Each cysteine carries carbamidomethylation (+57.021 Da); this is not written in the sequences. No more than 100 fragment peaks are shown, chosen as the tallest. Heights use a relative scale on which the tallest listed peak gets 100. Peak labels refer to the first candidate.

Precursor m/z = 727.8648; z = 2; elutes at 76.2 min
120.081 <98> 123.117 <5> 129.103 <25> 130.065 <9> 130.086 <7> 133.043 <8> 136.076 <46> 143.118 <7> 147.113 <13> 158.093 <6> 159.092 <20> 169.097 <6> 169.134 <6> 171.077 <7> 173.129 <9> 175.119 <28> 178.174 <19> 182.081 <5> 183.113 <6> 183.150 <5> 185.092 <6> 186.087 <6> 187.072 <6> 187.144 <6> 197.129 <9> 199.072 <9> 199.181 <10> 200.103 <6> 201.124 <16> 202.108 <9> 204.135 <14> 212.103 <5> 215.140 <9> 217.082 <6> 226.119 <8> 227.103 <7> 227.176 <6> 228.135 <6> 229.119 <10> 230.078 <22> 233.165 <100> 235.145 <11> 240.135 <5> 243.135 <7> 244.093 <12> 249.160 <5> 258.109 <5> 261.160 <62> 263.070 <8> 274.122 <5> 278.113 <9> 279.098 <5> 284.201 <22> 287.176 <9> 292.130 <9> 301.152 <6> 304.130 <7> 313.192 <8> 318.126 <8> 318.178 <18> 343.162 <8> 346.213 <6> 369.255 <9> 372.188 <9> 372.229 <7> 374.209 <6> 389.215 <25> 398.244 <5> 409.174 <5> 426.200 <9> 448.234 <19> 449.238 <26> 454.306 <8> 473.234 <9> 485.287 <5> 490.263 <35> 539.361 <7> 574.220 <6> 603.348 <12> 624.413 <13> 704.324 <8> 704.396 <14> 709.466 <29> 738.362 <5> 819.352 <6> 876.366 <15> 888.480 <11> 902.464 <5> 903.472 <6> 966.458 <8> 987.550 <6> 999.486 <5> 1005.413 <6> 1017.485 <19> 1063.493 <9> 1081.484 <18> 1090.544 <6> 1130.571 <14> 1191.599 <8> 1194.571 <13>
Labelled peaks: 147.113 y1+ +K, 204.135 y2+ +G, 318.178 y3+ +N, 389.215 y4+ +A, 490.263 y5+ +T, 603.348 y6+ +I, 704.396 y7+ +T, 966.458 y9+ +DM(ox), 1081.484 y10+ +D, 1194.571 y11+ +L, 261.160 b2+ +FL, 129.103 y1-H2O+, 130.086 y1-NH3+, 301.152 y3-NH3+, 372.188 y4-NH3+, 473.234 y5-NH3+, 902.464 y9-CH4SO+, 1017.485 y10-CH4SO+, 1130.571 y11-CH4SO+, 233.165 a2+, 120.081 imm. F, 903.472 y9-CH4SO+ isotope
First choice: FLLDDM(ox)TITANGK
Certainty: secure
Chemical formula: C63H103N15O22S | Calculated monoisotopic mass: 1453.7123 Da | Error: +1.9 ppm | Explained intensity: 42% | Bond coverage: 10 of 12 | Residues whose order the peaks leave open: F1-L2, D5-M6

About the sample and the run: Protease: trypsin. Instrument and fragmentation method: Orbitrap Fusion Lumos, HCD.